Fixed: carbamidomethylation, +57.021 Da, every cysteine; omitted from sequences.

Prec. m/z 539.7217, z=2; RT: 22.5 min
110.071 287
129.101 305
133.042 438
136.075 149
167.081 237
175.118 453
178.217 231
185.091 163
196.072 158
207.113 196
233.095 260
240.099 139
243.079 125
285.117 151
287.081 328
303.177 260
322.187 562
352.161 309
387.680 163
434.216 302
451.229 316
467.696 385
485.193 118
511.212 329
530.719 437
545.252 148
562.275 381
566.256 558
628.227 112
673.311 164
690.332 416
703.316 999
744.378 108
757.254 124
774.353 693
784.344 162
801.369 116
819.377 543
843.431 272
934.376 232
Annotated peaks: 175.118 is y1 +R; 322.187 is y2 +F; 451.229 is y3 +E; 566.256 is y4 +D; 703.316 is y5 +H; 352.161 is y5++; 774.353 is y6 +A; 387.680 is y6++; 934.376 is y7 +C; 467.696 is y7++; 511.212 is y8++ +S; 757.254 is b7; 287.081 is b3-H2O; 530.719 is prec-H2O++; 110.071 is imm(H); 133.042 is imm(C(cam))
Interpretation: GSCAHDEFR, confident
Modified residues: only the fixed ones; Calculated monoisotopic mass: 1077.4298 Da; Backbone bonds with an ion: 8 of 8; Source protein: Membrane frizzled-related protein (MFRP, Q9BY79)
Looks chimeric with: EMEQQMQR (2+, m/z 540.23): 303.177 is y2; 434.216 is y3; 562.275 is y4; 690.332 is y5; 819.377 is y6

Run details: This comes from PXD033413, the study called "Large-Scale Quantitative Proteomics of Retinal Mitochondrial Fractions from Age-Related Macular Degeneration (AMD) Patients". The biological material was derived from Homo sapiens. Sample details: material: retinal pigment epithelium, organelle-enriched fraction; clinical group: no AMD (Minnesota Grading System stage 1). Proteins were digested with trypsin. Source instrument: Orbitrap Fusion Lumos.